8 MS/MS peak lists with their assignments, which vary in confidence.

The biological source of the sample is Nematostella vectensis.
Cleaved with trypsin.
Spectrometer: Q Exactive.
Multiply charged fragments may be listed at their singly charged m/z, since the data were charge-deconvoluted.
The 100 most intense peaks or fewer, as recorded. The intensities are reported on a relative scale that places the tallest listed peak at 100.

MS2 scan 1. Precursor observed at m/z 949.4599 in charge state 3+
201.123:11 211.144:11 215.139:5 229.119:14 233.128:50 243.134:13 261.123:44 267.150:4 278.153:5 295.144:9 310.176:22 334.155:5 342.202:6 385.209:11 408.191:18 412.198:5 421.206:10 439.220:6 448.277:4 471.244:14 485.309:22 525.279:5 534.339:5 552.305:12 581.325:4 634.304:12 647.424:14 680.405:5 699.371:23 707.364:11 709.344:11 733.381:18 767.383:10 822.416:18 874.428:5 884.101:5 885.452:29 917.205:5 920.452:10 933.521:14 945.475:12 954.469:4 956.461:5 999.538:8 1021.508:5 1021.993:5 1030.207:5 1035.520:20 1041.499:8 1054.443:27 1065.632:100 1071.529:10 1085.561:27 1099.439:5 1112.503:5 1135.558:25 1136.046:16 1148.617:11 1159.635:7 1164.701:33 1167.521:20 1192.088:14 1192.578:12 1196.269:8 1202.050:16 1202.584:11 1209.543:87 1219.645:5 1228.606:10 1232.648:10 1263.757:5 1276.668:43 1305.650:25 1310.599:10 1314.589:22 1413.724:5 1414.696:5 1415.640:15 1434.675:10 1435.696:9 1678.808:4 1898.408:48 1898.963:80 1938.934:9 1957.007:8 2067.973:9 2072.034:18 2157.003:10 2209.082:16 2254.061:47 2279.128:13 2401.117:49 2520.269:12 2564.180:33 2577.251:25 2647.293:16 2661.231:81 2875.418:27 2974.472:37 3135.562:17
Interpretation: AIPYFWENFDKEGYSLWFLEYK selected as M+1
Estimated confidence: high, 99%
Close rivals: nothing close
Matched intensity: 24%
Cleavages seen: 13 of 21
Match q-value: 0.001
Residues whose order the peaks leave open: A1-I2, N8-E12, G13-Y14, S15-L16, Y21-K22
Peaks accounted for: 310.176 [y2] | 439.220 [y3] | 552.305 [y4] | 699.371 [y5] | 885.452 [y6] | 1085.561 [y8] | 1305.650 [y10] | 1938.934 [y15] | 2067.973 [y16] | 2254.061 [y17] | 2401.117 [y18] | 2564.180 [y19] | 2661.231 [y20] | 421.206 [y3-H2O] | 709.344 [y11-NH3++] | 408.191 [int(PYF)]

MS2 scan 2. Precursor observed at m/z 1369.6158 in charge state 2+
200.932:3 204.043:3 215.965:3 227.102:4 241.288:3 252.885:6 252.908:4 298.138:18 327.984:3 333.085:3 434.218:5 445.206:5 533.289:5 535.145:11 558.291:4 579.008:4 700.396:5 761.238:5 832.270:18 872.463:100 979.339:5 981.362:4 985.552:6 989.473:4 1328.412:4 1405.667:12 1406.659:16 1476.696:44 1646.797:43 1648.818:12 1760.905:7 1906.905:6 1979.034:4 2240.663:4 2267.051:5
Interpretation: (carb)-C(cam)ESDPEAFIGIAC(cam)EMIPLEVVC(cam)R
Estimated confidence: fairly high, 90%
Close rivals: nothing close
Matched intensity: 79%
Cleavages seen: 13 of 22
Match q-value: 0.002
Residues whose order the peaks leave open: S3-D4, P5-E6, G10-I11, C13-M15, P17-E19, V21-R23
Peaks accounted for: 434.218 [y3] | 533.289 [y4] | 872.463 [y7] | 985.552 [y8] | 1405.667 [y11] | 1476.696 [y12] | 1646.797 [y14] | 204.043 [b1] | 333.085 [b2] | 535.145 [b4] | 761.238 [b6] | 832.270 [b7] | 979.339 [b8] | 227.102 [int(PE)] | 298.138 [int(PEA)] | 445.206 [int(PEAF)] | 558.291 [int(PEAFI)] | 1406.659 [y11 iso1]

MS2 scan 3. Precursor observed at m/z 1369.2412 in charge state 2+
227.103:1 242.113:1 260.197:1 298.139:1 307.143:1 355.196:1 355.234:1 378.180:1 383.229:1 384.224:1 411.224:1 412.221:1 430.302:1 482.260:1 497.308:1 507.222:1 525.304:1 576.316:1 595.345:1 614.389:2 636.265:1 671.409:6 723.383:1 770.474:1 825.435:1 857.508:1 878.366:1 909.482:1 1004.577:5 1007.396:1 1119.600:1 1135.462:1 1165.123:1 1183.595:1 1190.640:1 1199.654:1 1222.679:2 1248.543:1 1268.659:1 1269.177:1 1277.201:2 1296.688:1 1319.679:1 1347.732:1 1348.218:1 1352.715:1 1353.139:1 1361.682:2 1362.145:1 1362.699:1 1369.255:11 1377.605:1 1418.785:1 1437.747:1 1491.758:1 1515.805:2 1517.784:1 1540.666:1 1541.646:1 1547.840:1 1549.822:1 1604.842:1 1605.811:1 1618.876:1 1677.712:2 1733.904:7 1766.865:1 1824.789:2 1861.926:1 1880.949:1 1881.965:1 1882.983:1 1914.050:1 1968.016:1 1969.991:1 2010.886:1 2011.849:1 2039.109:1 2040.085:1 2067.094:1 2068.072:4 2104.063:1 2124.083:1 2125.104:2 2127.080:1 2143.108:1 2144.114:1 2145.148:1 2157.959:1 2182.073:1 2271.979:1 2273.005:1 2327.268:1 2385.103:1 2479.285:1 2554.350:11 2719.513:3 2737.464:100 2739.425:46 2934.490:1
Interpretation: AIPEAITELQRPVEADFSVGPSGLIK
Estimated confidence: fairly high, 90%
Close rivals: nothing close
Matched intensity: 53%
Cleavages seen: 15 of 25
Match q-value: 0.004
Residues whose order the peaks leave open: A1-E4, T7-E8, L9-R11, P12-V13, P21-S22, G23-L24, I25-K26
Peaks accounted for: 260.197 [y2] | 430.302 [y4] | 614.389 [y6] | 671.409 [y7] | 770.474 [y8] | 857.508 [y9] | 1004.577 [y10] | 1119.600 [y11] | 1190.640 [y12] | 1319.679 [y13] | 1515.805 [y15] | 2327.268 [y22] | 411.224 [b4] | 482.260 [b5] | 595.345 [b6] | 825.435 [b8] | 1222.679 [b11] | 1547.840 [b14] | 1618.876 [b15] | 1733.904 [b16] | 1968.016 [b18] | 2124.083 [b20] | 1268.659 [y24-NH3++] | 383.229 [a4] | 2737.464 [precursor]

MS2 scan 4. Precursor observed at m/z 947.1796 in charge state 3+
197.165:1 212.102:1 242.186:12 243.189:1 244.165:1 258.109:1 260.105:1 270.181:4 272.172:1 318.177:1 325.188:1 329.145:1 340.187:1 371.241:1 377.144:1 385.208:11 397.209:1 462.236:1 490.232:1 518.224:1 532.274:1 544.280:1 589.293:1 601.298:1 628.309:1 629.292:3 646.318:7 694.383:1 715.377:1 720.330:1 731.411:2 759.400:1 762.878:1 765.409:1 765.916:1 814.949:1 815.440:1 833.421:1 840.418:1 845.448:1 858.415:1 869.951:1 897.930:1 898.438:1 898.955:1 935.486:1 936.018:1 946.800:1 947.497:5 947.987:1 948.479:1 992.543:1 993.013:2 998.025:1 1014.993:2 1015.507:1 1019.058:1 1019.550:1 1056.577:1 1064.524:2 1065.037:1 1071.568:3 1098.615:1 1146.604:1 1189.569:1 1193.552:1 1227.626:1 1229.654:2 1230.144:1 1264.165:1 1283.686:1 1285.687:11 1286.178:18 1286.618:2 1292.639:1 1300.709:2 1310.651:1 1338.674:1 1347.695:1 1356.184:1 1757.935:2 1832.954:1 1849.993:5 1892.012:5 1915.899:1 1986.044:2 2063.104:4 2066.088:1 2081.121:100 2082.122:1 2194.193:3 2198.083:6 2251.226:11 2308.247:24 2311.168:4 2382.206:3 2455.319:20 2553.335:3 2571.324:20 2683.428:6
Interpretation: (cam)-VLDFGGIPNLQVTQPITATQNFRPR
Estimated confidence: very low, 35%
Close rivals: nothing close
Peaks accounted for: 272.172 [y2] | 1300.709 [y11] | 765.409 [y13++] | 814.949 [y14++] | 992.543 [y17++] | 2081.121 [y18] | 2194.193 [y19] | 2251.226 [y20] | 2308.247 [y21] | 2455.319 [y22] | 2683.428 [y24] | 270.181 [b2] | 385.208 [b3] | 532.274 [b4] | 589.293 [b5] | 646.318 [b6] | 759.400 [b7] | 1283.686 [y11-NH3] | 2063.104 [y18-H2O] | 2553.335 [y23-NH3] | 628.309 [b6-H2O] | 242.186 [a2] | 731.411 [a7] | 212.102 [int(PN)] | 325.188 [int(IPN)] | 377.144 [int(DFGG)] | 243.189 [a2 iso1] | 765.916 [y13++ iso1] | 2082.122 [y18 iso1]

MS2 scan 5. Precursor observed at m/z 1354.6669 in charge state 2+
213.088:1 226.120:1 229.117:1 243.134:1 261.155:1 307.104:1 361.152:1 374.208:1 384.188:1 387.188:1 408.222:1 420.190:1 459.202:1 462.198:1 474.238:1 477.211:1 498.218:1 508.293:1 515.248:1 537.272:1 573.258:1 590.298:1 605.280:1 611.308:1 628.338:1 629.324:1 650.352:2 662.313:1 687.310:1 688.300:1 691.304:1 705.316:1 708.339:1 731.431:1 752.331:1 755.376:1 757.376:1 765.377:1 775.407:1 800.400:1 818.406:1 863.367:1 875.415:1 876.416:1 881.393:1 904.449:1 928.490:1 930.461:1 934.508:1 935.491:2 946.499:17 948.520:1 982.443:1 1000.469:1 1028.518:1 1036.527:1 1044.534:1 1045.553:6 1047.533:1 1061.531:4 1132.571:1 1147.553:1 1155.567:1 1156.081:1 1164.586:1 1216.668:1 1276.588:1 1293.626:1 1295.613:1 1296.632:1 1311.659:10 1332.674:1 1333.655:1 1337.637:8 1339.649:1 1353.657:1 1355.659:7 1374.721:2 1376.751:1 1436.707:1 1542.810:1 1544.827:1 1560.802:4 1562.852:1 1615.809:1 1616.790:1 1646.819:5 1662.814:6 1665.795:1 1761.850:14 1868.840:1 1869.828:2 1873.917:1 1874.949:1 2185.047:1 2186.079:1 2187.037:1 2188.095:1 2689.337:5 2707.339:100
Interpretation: IPLYVMGRDPEIFDDPLTFSPER selected as M+1
Estimated confidence: low, 60%
Close rivals: nothing close
Peaks accounted for: 946.499 [y8] | 1061.531 [y9] | 662.313 [y11++] | 1436.707 [y12] | 1662.814 [y14] | 1045.553 [b9] | 1646.819 [b14] | 1761.850 [b15] | 384.188 [y3-NH3] | 928.490 [y8-H2O] | 1028.518 [b9-NH3] | 2707.339 [precursor] | 374.208 [int(PLY)]

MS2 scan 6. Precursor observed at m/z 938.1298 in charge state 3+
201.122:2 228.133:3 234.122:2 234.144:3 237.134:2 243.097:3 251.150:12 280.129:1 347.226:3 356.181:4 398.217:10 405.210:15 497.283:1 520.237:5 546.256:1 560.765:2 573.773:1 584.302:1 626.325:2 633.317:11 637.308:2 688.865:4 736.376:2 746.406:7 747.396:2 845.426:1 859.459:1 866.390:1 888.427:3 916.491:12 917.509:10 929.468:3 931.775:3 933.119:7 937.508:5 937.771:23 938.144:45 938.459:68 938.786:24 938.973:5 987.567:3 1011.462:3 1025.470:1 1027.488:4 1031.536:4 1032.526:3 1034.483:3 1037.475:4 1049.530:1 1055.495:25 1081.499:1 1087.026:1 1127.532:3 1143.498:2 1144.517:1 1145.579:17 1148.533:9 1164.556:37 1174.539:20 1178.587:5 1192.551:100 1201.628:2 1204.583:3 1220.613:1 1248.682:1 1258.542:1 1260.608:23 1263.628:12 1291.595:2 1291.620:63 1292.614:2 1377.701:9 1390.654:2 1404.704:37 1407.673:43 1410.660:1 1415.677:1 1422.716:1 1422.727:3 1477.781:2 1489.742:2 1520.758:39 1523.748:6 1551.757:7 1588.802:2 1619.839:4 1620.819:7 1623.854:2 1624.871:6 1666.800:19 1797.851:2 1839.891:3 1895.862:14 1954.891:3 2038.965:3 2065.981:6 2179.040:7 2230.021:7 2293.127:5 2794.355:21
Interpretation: (carb)-AEIARPNC(cam)THVIFDNDGLLLDTER
Estimated confidence: low, 50%
Close rivals: nothing close
Peaks accounted for: 405.210 [y3] | 520.237 [y4] | 633.317 [y5] | 746.406 [y6] | 1031.536 [y9] | 1145.579 [y10] | 1260.608 [y11] | 1407.673 [y12] | 1520.758 [y13] | 1619.839 [y14] | 929.468 [y16++] | 2293.127 [b20] | 1204.583 [b21++] | 1390.654 [y12-NH3] | 1025.470 [b18-NH3++] | 497.283 [int(HVIF)]

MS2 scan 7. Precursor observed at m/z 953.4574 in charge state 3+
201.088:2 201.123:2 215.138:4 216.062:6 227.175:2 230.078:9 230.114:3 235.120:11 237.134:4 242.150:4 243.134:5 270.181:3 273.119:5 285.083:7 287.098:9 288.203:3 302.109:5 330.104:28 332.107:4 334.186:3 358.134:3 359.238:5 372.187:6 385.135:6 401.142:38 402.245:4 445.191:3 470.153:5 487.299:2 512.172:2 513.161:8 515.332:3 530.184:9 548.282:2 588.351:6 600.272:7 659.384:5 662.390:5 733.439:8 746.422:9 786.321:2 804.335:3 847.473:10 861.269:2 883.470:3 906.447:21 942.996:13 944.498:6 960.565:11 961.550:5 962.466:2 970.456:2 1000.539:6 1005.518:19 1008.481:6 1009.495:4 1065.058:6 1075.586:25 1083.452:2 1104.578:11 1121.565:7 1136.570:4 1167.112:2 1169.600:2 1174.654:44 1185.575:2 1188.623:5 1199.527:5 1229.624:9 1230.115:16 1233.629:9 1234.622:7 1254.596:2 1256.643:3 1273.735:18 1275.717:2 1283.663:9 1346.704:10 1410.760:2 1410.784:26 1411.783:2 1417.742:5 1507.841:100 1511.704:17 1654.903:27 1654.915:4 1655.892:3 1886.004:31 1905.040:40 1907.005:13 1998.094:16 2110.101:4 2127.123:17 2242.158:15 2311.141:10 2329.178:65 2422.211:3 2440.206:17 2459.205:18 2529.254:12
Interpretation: (carb)-GDNAESDEITEFPHVVDLNAFLNIR
Estimated confidence: fairly high, 90%
Close rivals: nothing close
Matched intensity: 63%
Cleavages seen: 21 of 24
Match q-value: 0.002
Residues whose order the peaks leave open: G1-D2, T10-E11, I24-R25
Peaks accounted for: 288.203 [y2] | 402.245 [y3] | 515.332 [y4] | 662.390 [y5] | 733.439 [y6] | 847.473 [y7] | 960.565 [y8] | 1075.586 [y9] | 1174.654 [y10] | 1273.735 [y11] | 1410.784 [y12] | 1507.841 [y13] | 1654.903 [y14] | 942.996 [y16++] | 1998.094 [y17] | 2127.123 [y18] | 2242.158 [y19] | 1121.565 [y19++] | 2329.178 [y20] | 1229.624 [y21++] | 2529.254 [y22] | 216.062 [b2] | 330.104 [b3] | 401.142 [b4] | 530.184 [b5] | 861.269 [b8] | 883.470 [y15-H2O++] | 2110.101 [y18-NH3] | 2311.141 [y20-H2O] | 2440.206 [y21-H2O] | 1256.643 [y22-NH3++] | 512.172 [b5-H2O] | 513.161 [b5-NH3] | 302.109 [a3] | 201.088 [int(AE)] | 215.138 [int(IT)] | 230.078 [int(DN)] | 235.120 [int(PH)] | 237.134 [int(HV)] | 243.134 [int(EI)] | 332.107 [int(ESD)] | 334.186 [int(PHV)] | 445.191 [int(SDEI)] | 548.282 [int(PHVVD)] | 1230.115 [y21++ iso1] | 1411.783 [y12 iso1]

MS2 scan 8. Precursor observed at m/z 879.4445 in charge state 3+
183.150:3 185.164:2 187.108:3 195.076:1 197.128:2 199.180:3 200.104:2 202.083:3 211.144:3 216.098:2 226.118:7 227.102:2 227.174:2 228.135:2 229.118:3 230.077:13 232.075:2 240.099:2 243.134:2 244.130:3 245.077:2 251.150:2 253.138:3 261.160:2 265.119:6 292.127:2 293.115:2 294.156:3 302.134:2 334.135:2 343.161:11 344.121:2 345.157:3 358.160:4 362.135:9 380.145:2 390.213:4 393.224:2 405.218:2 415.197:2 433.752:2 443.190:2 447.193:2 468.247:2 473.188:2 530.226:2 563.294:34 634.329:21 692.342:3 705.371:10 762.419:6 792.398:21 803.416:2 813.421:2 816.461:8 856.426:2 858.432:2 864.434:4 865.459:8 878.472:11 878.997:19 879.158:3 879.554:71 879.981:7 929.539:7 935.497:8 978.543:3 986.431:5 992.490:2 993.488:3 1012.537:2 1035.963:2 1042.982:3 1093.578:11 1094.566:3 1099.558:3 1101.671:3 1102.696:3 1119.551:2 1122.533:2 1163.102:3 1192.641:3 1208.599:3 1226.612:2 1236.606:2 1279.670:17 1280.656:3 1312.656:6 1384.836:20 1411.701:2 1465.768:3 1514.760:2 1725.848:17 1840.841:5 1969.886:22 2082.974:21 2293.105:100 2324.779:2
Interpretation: KIENAFIIIDELDEEASAAPGAYR selected as M+1
Estimated confidence: fairly high, 90%
Close rivals: nothing close
Matched intensity: 16%
Cleavages seen: 6 of 23
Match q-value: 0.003
Residues whose order the peaks leave open: K1-I7, I9-A16, P20-R24
Peaks accounted for: 563.294 [y5] | 634.329 [y6] | 705.371 [y7] | 792.398 [y8] | 816.461 [b7] | 929.539 [b8] | 468.247 [b4-NH3] | 813.421 [b14-H2O++]